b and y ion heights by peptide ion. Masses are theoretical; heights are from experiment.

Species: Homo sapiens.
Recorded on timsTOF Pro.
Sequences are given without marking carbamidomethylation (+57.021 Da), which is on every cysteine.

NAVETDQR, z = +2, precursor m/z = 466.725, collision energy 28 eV
285.156 89 b3
303.178 100 y2
519.252 60 y4
648.295 52 y5
747.363 56 y6
758.332 81 b7
818.400 42 y7

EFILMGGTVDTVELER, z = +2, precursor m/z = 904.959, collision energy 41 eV
277.118 99 b2
304.162 43 y2
390.202 57 b3
503.286 100 b4
546.288 49 y4
634.327 34 b5
645.357 37 y5
746.404 50 y6
748.370 57 b7
849.417 53 b8
861.431 54 y7
960.500 66 y8
1061.547 21 y9
1118.569 46 y10
1164.561 76 b11
1175.590 21 y11
1306.631 82 y12
1419.715 12 y13
1505.756 33 b14

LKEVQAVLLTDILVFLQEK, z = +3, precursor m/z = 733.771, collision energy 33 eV
276.155 32 y2
371.229 52 b3
517.298 26 y4
548.342 40 b10(2+)
598.356 33 b5
605.856 100 b11(2+)
664.366 41 y5
669.393 57 b6
718.940 46 b13(2+)
763.435 40 y6
768.461 64 b7
768.474 25 b14(2+)
876.519 59 y7
881.545 39 b8
994.630 35 b9
1095.677 48 b10
1104.630 18 y9
1205.678 29 y10

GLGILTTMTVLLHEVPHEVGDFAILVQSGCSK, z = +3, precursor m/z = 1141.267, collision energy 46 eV
454.302 100 b5
666.288 76 y6
789.950 82 b15(2+)
1161.581 99 y21(2+)
1180.620 59 b22(2+)
1209.630 78 y11
1218.123 50 y22(2+)
1383.701 68 y25(2+)
1434.225 52 y26(2+)
1484.749 26 y27(2+)
1578.892 25 b15

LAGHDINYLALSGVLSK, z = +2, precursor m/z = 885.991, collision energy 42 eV
347.229 34 y3
379.209 15 b4
446.297 47 y4
494.236 41 b5
503.319 100 y5
590.351 34 y6
607.320 37 b6
703.435 42 y7
721.363 41 b7
774.472 42 y8
884.426 28 b8
887.556 31 y9
997.510 33 b9
1050.619 43 y10
1068.547 59 b10
1164.662 41 y11
1268.663 58 b12
1277.746 33 y12

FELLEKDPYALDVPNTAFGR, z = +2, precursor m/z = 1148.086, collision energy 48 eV
379.209 50 y3
390.202 50 b3
762.389 77 y7
861.458 30 y8
875.451 100 b7
976.485 48 y9
1089.569 31 y10
1160.606 26 y11
1420.722 36 y13
1434.715 22 b12
1533.784 46 b13
1663.844 34 y15